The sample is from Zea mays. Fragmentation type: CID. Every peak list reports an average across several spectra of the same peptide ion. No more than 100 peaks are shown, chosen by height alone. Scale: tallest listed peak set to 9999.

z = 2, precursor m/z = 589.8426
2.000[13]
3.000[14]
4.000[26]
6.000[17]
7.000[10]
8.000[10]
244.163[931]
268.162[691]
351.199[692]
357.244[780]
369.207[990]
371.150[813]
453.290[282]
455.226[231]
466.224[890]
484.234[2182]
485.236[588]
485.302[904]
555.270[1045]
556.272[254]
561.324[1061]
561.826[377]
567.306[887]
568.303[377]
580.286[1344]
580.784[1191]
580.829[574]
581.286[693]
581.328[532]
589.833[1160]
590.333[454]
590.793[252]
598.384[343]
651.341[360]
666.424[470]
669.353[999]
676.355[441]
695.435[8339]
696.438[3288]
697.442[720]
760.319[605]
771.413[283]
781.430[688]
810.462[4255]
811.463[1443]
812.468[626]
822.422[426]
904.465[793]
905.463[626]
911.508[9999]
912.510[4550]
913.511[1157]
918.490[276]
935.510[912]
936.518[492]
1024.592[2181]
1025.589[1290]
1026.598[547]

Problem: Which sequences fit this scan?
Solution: GPITDPIQLPK [0.99]

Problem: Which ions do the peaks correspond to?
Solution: {"244.163": "y2", "268.162": "b3", "351.199": "b4-H2O", "357.244": "y3", "369.207": "b4", "466.224": "b5-H2O", "484.234": "b5", "485.236": "b5 isotope", "485.302": "y4", "561.324": "y10++", "561.826": "y10++ isotope", "580.829": "parent-H2O++", "581.328": "parent-H2O++ isotope", "589.833": "parent++", "590.333": "parent++ isotope", "598.384": "y5", "676.355": "b7-H2O", "695.435": "y6", "696.438": "y6 isotope", "697.442": "y6 2nd isotope", "810.462": "y7", "811.463": "y7 isotope", "812.468": "y7 2nd isotope", "822.422": "b8", "911.508": "y8", "912.510": "y8 isotope", "913.511": "y8 2nd isotope", "918.490": "b9-NH3", "935.510": "b9", "936.518": "b9 isotope", "1024.592": "y9", "1025.589": "y9 isotope", "1026.598": "y9 2nd isotope"}

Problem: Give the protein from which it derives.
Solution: Glutamine synthetase root isozyme 1 (GLN6, P38559), residues 42 to 52.